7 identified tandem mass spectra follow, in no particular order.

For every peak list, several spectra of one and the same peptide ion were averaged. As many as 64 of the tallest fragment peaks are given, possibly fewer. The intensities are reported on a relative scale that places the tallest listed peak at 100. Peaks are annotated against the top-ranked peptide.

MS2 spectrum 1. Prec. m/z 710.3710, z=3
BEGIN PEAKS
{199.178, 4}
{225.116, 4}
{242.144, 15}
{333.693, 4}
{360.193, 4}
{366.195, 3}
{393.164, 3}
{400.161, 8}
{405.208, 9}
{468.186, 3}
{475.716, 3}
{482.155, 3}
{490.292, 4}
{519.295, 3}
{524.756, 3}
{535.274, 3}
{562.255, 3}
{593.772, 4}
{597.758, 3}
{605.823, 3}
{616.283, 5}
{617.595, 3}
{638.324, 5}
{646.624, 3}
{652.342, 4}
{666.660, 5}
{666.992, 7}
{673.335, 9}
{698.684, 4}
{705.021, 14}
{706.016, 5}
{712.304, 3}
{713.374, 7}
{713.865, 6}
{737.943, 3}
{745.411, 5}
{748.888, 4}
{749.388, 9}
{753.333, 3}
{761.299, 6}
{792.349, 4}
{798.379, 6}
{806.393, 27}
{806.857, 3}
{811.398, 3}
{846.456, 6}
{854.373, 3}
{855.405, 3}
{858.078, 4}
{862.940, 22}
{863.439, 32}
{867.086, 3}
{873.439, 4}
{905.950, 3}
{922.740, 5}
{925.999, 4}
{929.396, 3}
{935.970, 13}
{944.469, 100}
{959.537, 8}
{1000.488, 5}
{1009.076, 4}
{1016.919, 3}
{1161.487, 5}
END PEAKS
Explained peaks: y7 (745.41), y8 +T (846.46), y9 +L (959.54), y11^2 +NH (605.82), y13^2 +SQ (713.37), y14^2 +A (748.89), y15^2 +D (806.39), y16^2 +L (862.94), y17^2 +Y (944.47), b2 +LQ (242.14), b3 +Y (405.21), b5-17 (616.28), y13^2 isotope (713.87), y16^2 isotope (863.44)
Interpretation: LQYLDASQNHLTGSLAELR, almost certain
Monoisotopic mass: 2128.0913 Da
Matched intensity: 53%

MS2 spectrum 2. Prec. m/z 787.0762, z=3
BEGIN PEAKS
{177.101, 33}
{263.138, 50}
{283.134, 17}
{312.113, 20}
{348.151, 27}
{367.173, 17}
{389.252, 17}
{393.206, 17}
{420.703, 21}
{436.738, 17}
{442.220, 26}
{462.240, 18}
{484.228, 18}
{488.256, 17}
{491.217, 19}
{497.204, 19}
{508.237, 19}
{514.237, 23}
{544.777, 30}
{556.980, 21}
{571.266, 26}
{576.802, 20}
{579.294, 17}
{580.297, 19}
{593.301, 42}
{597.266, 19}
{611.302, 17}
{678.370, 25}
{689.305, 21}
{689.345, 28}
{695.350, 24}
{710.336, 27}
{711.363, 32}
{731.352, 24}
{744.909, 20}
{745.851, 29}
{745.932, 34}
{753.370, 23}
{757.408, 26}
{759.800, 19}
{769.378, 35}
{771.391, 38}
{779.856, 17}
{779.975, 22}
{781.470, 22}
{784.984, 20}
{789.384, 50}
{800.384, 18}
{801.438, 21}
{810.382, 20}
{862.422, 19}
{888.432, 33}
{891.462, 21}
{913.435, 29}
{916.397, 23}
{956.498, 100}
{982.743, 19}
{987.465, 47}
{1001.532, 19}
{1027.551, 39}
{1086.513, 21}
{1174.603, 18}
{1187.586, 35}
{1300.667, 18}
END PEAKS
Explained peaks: y6 (689.35), y9 +GLP (956.50), y10 +A (1027.55), y11 +F (1174.60), b5 (514.24), b6 +G (571.27), b8 +SI (771.39), b10 +SE (987.47), b11 +V (1086.51), y7-17 (769.38), y11-17^2 (579.29), y13-17^2 (678.37), b8-18 (753.37)
Interpretation: PSDTLGSISEVVFAGLPSADQIR, highly likely
Monoisotopic mass: 2358.2067 Da
Matched intensity: 27%

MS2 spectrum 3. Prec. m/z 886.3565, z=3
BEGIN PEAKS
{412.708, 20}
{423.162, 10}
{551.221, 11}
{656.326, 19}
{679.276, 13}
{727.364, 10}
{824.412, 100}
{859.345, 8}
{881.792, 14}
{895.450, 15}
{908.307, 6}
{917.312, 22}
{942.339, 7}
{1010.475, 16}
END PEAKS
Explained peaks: y8 (656.33), y9 +A (727.36), y10 +P (824.41), y10^2 (412.71), y11 +A (895.45), y12 +D (1010.48), b3 +MYQ (423.16), b5 +GA (551.22), b7 +GA (679.28)
Interpretation: MYQGAGADM(+15.99)GGSGGM(+15.99)DEDAPAGSGGPGPK, highly likely
Monoisotopic mass: 2656.0476 Da
Matched intensity: 79%

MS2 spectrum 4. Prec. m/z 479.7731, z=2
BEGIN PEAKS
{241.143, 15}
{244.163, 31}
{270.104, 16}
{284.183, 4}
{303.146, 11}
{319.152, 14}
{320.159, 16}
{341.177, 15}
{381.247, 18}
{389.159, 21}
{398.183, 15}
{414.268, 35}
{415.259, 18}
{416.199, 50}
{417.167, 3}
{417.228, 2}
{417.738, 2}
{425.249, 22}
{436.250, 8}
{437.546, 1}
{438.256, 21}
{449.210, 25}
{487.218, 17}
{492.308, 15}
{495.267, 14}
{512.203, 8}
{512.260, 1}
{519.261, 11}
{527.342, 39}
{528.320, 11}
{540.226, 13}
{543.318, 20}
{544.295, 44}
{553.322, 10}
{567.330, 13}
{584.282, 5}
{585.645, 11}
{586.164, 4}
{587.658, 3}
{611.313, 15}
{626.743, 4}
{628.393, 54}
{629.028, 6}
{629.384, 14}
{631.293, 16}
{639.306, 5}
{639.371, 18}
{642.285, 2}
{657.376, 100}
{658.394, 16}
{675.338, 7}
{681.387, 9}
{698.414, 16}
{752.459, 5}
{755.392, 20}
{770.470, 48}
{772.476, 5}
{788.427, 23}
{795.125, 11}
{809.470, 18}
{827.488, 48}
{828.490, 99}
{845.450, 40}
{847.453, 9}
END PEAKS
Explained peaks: y3 +N(+0.98)GK (319.15), y4 +P (416.20), y5 +K (544.30), y6 +L (657.38), y8 +GL (827.49), b5 (543.32), b7 +PN(+0.98) (755.39), int. PN(+0.98)G (270.10), int. KPN(+0.98) (341.18)
Interpretation: MGLLKPN(+0.98)GK, almost certain
Monoisotopic mass: 957.5317 Da
Matched intensity: 27%

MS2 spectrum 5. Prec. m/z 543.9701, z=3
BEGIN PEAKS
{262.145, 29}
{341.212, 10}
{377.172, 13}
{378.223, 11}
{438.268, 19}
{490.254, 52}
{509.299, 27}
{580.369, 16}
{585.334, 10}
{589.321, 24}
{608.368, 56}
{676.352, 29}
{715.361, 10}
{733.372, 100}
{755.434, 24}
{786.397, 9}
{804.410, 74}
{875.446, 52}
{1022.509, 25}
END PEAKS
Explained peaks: y2 +SR (262.15), y3 +D (377.17), y4 +L (490.25), y5 +V (589.32), y6 +S (676.35), y7 +G (733.37), y8 +A (804.41), y9 +A (875.45), y10 +F (1022.51), b4 (341.21), b5 +P (438.27), b6 +A (509.30), b7 +V (608.37), b8 +F (755.43), y7-18 (715.36), y8-18 (786.40), a7 (580.37)
Interpretation: LGVAPAVFAAGSVLDSR, almost certain
Monoisotopic mass: 1628.8886 Da
Matched intensity: 96%

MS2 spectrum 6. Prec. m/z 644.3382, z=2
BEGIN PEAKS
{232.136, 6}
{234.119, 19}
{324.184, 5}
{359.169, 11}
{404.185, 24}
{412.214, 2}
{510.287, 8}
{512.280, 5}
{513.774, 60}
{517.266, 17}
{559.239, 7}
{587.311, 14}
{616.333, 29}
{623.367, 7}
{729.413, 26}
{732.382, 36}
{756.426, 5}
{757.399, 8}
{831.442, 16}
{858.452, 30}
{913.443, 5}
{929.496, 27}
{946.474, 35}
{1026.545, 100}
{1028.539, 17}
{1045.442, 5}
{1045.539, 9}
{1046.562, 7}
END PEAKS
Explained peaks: y2 +GR (232.14), y4 +GD (404.19), y5 +L (517.27), y6 +V (616.33), y7 +I (729.41), y8 +E (858.45), y9 +A (929.50), y10 +P (1026.55), y10^2 (513.77), y11^2 +F (587.31), b3 +NFP (359.17), b5 +AE (559.24), a2 (234.12), int. PAEIV (510.29), int. PAEIVL (623.37)
Interpretation: NFPAEIVLGDGR, almost certain
Monoisotopic mass: 1286.6619 Da
Matched intensity: 72%

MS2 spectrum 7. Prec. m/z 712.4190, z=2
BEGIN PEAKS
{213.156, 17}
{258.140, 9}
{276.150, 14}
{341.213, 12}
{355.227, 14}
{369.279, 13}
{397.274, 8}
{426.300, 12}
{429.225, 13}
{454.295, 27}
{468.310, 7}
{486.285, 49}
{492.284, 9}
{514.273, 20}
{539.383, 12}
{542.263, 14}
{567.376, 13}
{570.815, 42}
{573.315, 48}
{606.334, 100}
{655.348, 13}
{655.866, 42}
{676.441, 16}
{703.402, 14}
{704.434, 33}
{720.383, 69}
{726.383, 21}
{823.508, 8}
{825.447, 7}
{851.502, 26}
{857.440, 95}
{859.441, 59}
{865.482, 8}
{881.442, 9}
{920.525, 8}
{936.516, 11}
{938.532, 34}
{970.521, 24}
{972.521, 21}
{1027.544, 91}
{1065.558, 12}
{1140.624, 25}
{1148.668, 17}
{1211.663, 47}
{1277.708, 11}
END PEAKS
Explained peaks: y2 +EK (276.15), y4 +PL (486.29), y5 +S (573.32), y6 +F (720.38), y7 +H (857.44), y7^2 (429.23), y8 +L (970.52), y9 +G (1027.54), y9^2 (514.27), y10 +L (1140.62), y10^2 (570.82), y11 +A (1211.66), y11^2 (606.33), y12^2 +V (655.87), b2 +LV (213.16), b4 +AL (397.27), b5 +G (454.30), b6 +L (567.38), b7 +H (704.43), b8 +F (851.50), b9 +S (938.53), b11 +PL (1148.67), b12 +E (1277.71), y2-18 (258.14), b9-18 (920.53), a4 (369.28), a5 (426.30), a6 (539.38), a7 (676.44), a8 (823.51), parent-18^2 (703.40), int. VALG (341.21), int. ALGL (355.23)
Interpretation: LVALGLHFSPLEK, almost certain
Monoisotopic mass: 1422.8235 Da
Matched intensity: 84%

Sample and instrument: Sample from Zea mays. Precursors were fragmented using CID.